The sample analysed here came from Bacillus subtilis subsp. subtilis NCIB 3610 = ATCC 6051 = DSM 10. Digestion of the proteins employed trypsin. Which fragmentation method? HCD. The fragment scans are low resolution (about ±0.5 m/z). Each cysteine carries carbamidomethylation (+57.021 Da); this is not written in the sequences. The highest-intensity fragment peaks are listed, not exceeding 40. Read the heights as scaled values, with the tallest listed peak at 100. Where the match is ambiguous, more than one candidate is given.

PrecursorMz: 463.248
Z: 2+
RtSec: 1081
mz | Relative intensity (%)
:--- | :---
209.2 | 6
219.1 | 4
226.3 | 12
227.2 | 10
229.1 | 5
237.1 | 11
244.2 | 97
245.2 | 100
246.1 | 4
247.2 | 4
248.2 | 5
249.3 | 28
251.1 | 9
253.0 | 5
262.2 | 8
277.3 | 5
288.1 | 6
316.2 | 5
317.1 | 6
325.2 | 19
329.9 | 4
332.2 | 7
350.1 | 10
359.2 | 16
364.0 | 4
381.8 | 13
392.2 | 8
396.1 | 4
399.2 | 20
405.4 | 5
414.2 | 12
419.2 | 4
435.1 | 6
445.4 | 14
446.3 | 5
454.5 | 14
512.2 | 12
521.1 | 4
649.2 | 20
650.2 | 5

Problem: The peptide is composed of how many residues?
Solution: Residue count: 7.

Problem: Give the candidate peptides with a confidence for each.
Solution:
- YLHLHDK (0.95)

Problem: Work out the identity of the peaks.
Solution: y2-H2O = 244.2, y2-NH3 = 245.2, a2 = 249.3, y2 = 262.2, b2 = 277.3, y5²⁺ = 325.2, y6²⁺ = 381.8, y3 = 399.2, b3 = 414.2, prec-H2O²⁺ = 454.5, y4 = 512.2, y5 = 649.2, y5 M+1 = 650.2

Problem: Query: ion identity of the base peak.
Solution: What appears at m/z 245.2 is y2-NH3, namely the last 2 residues (DK), charge 1+ after loss of ammonia.

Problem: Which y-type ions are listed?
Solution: y2, y3, y4, y5 and y6.